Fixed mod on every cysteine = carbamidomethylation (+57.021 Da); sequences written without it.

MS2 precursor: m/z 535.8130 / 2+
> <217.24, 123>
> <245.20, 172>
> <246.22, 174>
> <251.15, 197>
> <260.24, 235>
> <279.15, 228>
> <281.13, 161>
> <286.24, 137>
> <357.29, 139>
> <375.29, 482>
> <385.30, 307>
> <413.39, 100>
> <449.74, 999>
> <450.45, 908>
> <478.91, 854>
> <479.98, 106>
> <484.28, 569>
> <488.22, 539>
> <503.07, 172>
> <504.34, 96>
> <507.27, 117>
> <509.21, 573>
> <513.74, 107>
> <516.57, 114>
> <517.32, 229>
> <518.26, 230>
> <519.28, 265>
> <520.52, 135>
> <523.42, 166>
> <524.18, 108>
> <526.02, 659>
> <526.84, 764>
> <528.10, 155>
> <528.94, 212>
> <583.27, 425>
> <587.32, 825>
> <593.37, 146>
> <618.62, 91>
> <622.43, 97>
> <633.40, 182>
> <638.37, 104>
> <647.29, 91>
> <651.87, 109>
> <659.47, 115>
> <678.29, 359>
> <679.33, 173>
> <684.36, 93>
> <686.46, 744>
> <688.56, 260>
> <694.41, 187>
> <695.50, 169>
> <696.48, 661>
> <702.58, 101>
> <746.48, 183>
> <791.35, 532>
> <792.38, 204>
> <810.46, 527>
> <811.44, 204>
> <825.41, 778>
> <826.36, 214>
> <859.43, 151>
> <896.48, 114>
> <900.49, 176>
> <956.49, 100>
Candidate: GLDVVVLEAR, very high
Modifications: none
Calculated mass: 1069.6132 Da
Error: -1.6 ppm
Precursor neutral mass: 1069.611 Da
Peaks accounted for:
  246.22 y2
  286.24 b3
  357.29 a4 or y3-H2O
  375.29 y3
  385.30 b4
  484.28 b5
  488.22 y4
  507.27 y9²⁺
  526.84 precursor-H2O²⁺
  583.27 b6
  587.32 y5
  686.46 y6
  696.48 b7
  825.41 b8
  826.36 b8 13C
  896.48 b9
  900.49 y8

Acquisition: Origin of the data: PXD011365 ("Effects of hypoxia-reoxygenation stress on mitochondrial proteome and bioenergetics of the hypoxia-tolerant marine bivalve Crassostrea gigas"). Sample organism: Magallana gigas. The sample: material: gill mitochondria; extract: phosphoprotein-enriched mitochondrial proteins. For digestion, trypsin was used. Fragments were measured at unit resolution, so match them within 0.5 m/z.